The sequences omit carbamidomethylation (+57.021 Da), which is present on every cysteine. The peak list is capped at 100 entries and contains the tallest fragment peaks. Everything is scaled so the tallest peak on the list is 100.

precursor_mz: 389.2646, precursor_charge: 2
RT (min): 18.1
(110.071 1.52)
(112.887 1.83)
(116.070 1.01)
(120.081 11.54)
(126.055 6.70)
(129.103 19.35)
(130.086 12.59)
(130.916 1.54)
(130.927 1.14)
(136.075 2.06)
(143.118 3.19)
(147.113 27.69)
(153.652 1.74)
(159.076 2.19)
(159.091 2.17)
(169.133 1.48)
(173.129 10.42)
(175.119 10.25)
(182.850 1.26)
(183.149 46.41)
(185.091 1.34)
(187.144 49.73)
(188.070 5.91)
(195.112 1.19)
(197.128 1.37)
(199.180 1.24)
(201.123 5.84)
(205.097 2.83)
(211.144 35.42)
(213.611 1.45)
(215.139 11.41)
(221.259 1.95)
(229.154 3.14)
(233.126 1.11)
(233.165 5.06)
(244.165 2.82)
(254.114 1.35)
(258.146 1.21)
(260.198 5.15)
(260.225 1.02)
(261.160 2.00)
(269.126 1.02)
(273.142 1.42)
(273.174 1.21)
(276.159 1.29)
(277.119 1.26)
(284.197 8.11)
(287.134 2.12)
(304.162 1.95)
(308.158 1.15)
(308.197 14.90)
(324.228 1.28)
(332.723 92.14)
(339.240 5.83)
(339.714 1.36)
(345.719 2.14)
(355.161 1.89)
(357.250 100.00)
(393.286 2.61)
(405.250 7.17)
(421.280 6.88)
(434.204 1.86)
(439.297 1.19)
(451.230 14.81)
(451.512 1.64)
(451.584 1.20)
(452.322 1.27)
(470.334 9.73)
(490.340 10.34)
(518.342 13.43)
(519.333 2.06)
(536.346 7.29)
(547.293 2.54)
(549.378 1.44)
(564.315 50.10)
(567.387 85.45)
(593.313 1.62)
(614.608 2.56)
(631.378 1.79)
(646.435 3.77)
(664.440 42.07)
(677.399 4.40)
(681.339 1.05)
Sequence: IPPLPLK (99%)
Calculated monoisotopic mass: 776.5160 Da; Error: -1.8 ppm; Matched intensity: 64%; Backbone bonds with an ion: 6 of 6; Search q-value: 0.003; Protein match: C-1-tetrahydrofolate synthase, cytoplasmic (ADE3, P07245); Organism: Saccharomyces cerevisiae; Neutral mass: 776.515 Da; Specificity: one end was not made by the enzyme; Residues the ladder does not order: none
Peak assignments: 147.11 -> y1 | 260.20 -> y2 | 357.25 -> y3 | 470.33 -> y4 | 567.39 -> y5 | 284.20 -> y5(2+) | 664.44 -> y6 | 332.72 -> y6(2+) | 211.14 -> b2 | 308.20 -> b3 | 421.28 -> b4 | 129.10 -> y1-H2O | 130.09 -> y1-NH3 | 339.24 -> y3-H2O | 452.32 -> y4-H2O | 183.15 -> a2 | 393.29 -> a4 | 195.11 -> int PP | 324.23 -> int LPL | 405.25 -> int PPLP

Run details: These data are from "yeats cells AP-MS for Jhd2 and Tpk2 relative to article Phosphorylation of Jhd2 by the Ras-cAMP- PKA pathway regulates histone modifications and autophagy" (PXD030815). The specimen is from Saccharomyces cerevisiae. Proteolysis: trypsin. Instrument used: Q Exactive HF. Fragmentation used: HCD.